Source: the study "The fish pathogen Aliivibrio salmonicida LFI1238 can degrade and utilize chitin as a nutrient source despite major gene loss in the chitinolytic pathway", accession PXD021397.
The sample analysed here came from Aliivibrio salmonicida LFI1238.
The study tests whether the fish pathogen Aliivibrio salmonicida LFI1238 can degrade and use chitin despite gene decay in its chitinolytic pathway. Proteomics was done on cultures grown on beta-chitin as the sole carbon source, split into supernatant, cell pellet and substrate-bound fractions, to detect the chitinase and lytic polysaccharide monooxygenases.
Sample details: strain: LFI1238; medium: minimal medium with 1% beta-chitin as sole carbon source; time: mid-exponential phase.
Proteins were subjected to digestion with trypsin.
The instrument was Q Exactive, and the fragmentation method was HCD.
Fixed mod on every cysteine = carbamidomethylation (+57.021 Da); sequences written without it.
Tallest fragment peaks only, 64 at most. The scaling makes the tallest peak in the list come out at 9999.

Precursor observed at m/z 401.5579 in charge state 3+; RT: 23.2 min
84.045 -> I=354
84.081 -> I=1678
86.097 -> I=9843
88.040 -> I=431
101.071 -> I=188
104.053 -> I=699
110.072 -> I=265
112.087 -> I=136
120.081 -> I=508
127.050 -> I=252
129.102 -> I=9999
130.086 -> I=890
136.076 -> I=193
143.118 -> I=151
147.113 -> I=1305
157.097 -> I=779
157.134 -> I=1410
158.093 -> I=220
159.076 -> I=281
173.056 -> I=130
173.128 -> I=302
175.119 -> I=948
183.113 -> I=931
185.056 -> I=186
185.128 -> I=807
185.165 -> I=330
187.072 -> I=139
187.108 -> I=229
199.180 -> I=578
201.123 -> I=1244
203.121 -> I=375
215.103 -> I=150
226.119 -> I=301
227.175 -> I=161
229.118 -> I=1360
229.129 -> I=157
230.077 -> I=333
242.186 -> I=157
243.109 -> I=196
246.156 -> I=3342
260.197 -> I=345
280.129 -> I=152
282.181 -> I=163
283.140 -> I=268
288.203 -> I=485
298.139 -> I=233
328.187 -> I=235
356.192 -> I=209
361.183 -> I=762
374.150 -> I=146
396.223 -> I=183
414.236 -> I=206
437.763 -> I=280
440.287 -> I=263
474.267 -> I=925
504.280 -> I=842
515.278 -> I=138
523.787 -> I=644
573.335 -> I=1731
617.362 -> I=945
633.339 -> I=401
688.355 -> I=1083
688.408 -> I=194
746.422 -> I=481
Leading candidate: GVGDKLNQMLK [almost certain]
Mods: none | Molecular formula: C51H91N15O16S | Precursor error: +2.5 ppm | Bond coverage: 6 of 10 | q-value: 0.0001 | Source protein: DNA-directed RNA polymerase subunit beta (rpoB, B6ENR3) | Residues: 1123-1133 | Neutral mass: 1201.652 Da | Order not shown by the fragments: G1-V2, G3-D4, N7-M9
Fragment ions: [(84.045, "imm(Q-NH3)"), (84.081, "imm(K-NH3)"), (86.097, "imm(L/I)"), (88.040, "imm(D)"), (101.071, "imm(Q)"), (104.053, "imm(M)"), (129.102, "a2"), (130.086, "y1-NH3"), (147.113, "y1"), (157.097, "b2"), (173.056, "int GD"), (242.186, "y2-H2O"), (243.109, "int NQ"), (260.197, "y2"), (356.192, "int LNQ"), (374.150, "int NQM"), (414.236, "int GDKL"), (437.763, "y7 2+"), (515.278, "y9-NH3 2+"), (523.787, "y9 2+"), (633.339, "y5"), (746.422, "y6")]
Apparently also in the isolation window: LDVLDAR [z=2] - y1 175.119, b2 229.118, y2 246.156, b3 328.187, y3 361.183, y4 474.267, y5 573.335